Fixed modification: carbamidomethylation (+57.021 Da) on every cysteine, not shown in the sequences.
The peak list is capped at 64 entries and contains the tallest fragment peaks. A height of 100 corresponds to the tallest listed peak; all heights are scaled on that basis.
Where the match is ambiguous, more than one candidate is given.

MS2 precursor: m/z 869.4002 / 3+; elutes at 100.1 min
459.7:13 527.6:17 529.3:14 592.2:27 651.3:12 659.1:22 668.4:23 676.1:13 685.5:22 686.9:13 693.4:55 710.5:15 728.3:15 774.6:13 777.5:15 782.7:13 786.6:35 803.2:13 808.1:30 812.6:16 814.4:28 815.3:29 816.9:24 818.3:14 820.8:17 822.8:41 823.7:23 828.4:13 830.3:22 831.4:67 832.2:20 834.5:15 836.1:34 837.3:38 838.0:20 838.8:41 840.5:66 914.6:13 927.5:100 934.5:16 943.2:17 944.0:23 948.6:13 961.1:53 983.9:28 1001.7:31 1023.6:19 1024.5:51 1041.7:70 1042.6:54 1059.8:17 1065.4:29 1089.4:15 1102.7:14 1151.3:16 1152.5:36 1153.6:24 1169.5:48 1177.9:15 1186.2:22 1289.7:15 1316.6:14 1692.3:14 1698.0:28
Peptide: WKVDGVTQSSSNFQNSFTDQDSK with an M+1 precursor - 0.85
Explained intensity: 42%
Backbone bonds with an ion: 13 of 22
Assignments:
529.3	b4+
592.2	y5+
659.1	y11++
668.4	b6-NH3+
685.5	b6+
693.4	y6+
786.6	b7+
803.2	y14++
840.5	y7+
914.6	b8+
927.5	y8+
961.1	y17++
1001.7	b9+
1023.6	y9-H2O+
1041.7	y9+
1042.6	y9+ M+1
1065.4	b19++
1169.5	y10+
1289.7	b12+
1316.6	y11+

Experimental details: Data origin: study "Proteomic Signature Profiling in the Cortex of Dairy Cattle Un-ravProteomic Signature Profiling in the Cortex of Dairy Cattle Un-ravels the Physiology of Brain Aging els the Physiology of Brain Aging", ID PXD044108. The sample under study is from Bos taurus. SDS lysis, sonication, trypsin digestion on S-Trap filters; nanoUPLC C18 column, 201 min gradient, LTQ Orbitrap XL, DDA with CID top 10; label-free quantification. Sample conditions: material: brain cortex; health: healthy; treatment: aged (16-24 years). Enzymatic digestion was performed using trypsin. Method used for fragmentation: CID. Expect fragment mass errors of up to 0.5 m/z.